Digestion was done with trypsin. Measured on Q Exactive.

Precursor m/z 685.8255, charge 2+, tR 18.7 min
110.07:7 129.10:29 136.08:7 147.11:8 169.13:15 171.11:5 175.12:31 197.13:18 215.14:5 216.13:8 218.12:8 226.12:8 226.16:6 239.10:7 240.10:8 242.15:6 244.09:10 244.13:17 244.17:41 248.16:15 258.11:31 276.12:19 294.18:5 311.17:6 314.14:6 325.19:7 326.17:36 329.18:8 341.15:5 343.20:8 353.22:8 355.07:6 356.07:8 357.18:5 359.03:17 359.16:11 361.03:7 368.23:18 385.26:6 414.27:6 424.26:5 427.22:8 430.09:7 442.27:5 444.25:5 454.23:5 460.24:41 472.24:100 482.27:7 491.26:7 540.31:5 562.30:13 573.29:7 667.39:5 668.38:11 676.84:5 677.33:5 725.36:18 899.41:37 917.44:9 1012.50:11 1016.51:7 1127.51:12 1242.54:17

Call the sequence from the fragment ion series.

Taking the precursor at m/z 685.8255 with its charge of 2+, we get a neutral mass of 1369.636 Da.

We read the y series from the C-terminus, starting from water plus a proton (19.018):
y1 175.12: +156.10 = R
y? 491.26: +316.14 = unidentified residues
y? 562.30: +71.04 = A
y? 725.36: +163.06 = Y
y? 899.41: +174.05 = C(+71.04)
y? 1012.50: +113.09 = L/I
y? 1127.51: +115.01 = D
y? 1242.54: +115.03 = D
Mass difference, last y ion to MH+: 128.10 = K

b series (read from the N-terminus; start 1.007, a proton):
b2 244.13: +243.12 = possibly D + K, or R + S
b3 359.16: +115.03 = D
b4 472.24: +113.08 = L/I

What the steps support is KDDLC[Propionamide]YA<gap 316.14>R; they leave the rest open. Read L as L or I.

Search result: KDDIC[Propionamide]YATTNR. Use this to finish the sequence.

TTN weighs 316.138, for the gap of 316.14.
The peptide's calculated mass is 1369.630 Da.

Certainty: 99%
What each peak is:
136.08 → imm(Y)
175.12 → y1
216.13 → a2
226.12 → b2-H2O
244.13 → b2
341.15 → b3-H2O
359.16 → b3
444.25 → a4
454.23 → b4-H2O
472.24 → b4
491.26 → y4
562.30 → y5
725.36 → y6
899.41 → y7
1012.50 → y8
1127.51 → y9
1242.54 → y10